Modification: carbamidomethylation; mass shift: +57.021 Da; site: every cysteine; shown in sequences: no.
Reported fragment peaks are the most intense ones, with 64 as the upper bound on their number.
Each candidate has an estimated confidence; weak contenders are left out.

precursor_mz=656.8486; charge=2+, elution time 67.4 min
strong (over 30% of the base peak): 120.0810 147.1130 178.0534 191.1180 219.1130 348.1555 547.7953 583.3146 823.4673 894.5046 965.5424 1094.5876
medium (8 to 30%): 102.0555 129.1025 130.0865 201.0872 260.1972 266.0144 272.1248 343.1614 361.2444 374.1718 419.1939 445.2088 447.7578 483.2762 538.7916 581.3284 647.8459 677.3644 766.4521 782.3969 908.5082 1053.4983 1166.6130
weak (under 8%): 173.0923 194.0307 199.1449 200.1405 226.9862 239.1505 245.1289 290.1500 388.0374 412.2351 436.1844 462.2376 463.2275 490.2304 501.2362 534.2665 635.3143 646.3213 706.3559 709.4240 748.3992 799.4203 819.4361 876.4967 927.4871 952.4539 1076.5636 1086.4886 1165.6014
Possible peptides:
1. FAEAAGGKGYTIK | 99%
Chemical formula: C60H93N15O18 | Calculated mass: 1311.6823 Da | Bond coverage: 11 of 12 | Precursor neutral mass: 1311.683 Da | Order not shown by the fragments: G9-Y10
Assigned peaks: {"147.1130": "y1", "260.1972": "y2", "361.2444": "y3", "581.3284": "y5", "709.4240": "y6", "766.4521": "y7", "823.4673": "y8", "412.2351": "y8 2+", "894.5046": "y9", "447.7578": "y9 2+", "965.5424": "y10", "483.2762": "y10 2+", "1094.5876": "y11", "547.7953": "y11 2+", "583.3146": "y12 2+", "219.1130": "b2", "348.1555": "b3", "419.1939": "b4", "490.2304": "b5", "952.4539": "b10", "1053.4983": "b11", "129.1025": "y1-H2O", "130.0865": "y1-NH3", "876.4967": "y9-H2O", "538.7916": "y11-H2O 2+", "191.1180": "a2", "462.2376": "a5", "647.8459": "precursor-H2O 2+", "173.0923": "internal AE-CO", "201.0872": "internal AE", "272.1248": "internal AEA", "343.1614": "internal AEAA", "102.0555": "Imm-E", "120.0810": "Imm-F"}

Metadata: Derived from Staphylococcus aureus. The study examines how the atypical small RNA RsaC of Staphylococcus aureus controls the oxidative stress response, manganese import and nutritional immunity. Label-free proteomics compared cytoplasmic proteins of tested strains grown for 6 h in BHI or in manganese-depleted (chelex-treated) BHI with or without added MnCl2. The proteins underwent trypsin digestion.